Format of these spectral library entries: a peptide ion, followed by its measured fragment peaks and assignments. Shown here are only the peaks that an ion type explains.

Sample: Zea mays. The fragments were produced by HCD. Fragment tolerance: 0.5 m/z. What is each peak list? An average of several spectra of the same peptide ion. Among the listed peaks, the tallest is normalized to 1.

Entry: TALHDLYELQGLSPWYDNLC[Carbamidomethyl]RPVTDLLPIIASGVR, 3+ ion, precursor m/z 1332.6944
175.12=0.251 "y1" / 395.16=0.191 "a4" / 423.09=0.337 "b4" / 424.20=0.117 "b4 iso1" / 520.21=0.090 "b5-H2O" / 538.20=0.527 "b5" /
539.10=0.207 "b5 iso1" / 592.74=0.097 "b10 2+" / 602.21=0.088 "y6" / 623.29=0.109 "a6" / 633.34=0.133 "b6-H2O" / 651.30=0.462 "b6" /
652.37=0.171 "b6 iso1" / 812.39=0.210 "y8" / 813.48=0.098 "y8 iso1" / 814.37=0.291 "b7" / 815.33=0.092 "b7 iso1" / 925.45=0.117 "y9" /
943.39=0.261 "b8" / 944.37=0.172 "b8 iso1" / 997.74=0.725 "y18 2+" / 1038.65=0.272 "y10" / 1039.62=0.198 "y10 iso1" / 1055.20=0.130 "y19 2+" /
1056.53=0.208 "b9" / 1057.46=0.149 "b9 iso1" / 1184.54=0.220 "b10" / 1185.64=0.102 "b10 iso1" / 1238.02=0.465 "y32 3+" / 1278.36=0.667 "y22 2+" /
1321.96=0.818 "y23 2+ or b22 2+" / 1378.37=0.130 "y24 2+" / 1407.24=1.000 "y25 2+" / 1450.81=0.162 "y14" / 1451.82=0.124 "y14 iso1" / 1471.04=0.326 "y26 2+" /
1527.61=0.372 "y27 2+" / 1592.58=0.344 "b27 2+" / 1673.65=0.160 "y29 2+"
Confidence: almost certain

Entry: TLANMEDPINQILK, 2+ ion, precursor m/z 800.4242
286.21=0.124 "b3" / 355.26=0.092 "y3-H2O" / 400.31=0.118 "b4" / 501.39=0.086 "y4" / 502.33=0.029 "y4 iso1" / 514.39=0.049 "b5-NH3" /
615.50=0.210 "y5" / 643.41=0.035 "b6-NH3" / 825.63=1.000 "y7" / 826.61=0.300 "y7 iso1" / 940.64=0.397 "y8" / 941.60=0.170 "y8 iso1" /
1052.66=0.049 "y9-NH3" / 1069.69=0.386 "y9" / 1200.71=0.192 "y10" / 1210.74=0.027 "b11-NH3" / 1297.73=0.040 "y11-NH3" / 1314.73=0.157 "y11" /
1385.79=0.191 "y12" / 1386.80=0.088 "y12 iso1"
Confidence: almost certain

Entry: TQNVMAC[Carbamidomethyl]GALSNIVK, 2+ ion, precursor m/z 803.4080
147.17=0.449 "y1" / 202.16=0.237 "a2" / 213.18=0.761 "b2-NH3" / 230.16=1.000 "b2" / 326.27=0.228 "b3-H2O" / 327.17=0.318 "b3-NH3" /
344.20=0.618 "b3" / 415.28=0.348 "a4" / 426.27=0.238 "b4-NH3" / 443.24=0.286 "b4" / 473.35=0.295 "y4" / 546.39=0.197 "a5" /
560.41=0.348 "y5" / 673.53=0.207 "y6" / 744.50=0.237 "y7" / 961.55=0.475 "y9" / 1032.59=0.629 "y10" / 1033.70=0.226 "y10 iso1" /
1163.61=0.697 "y11" / 1164.58=0.423 "y11 iso1" / 1262.65=0.196 "y12" / 1376.90=0.387 "y13"
Confidence: almost certain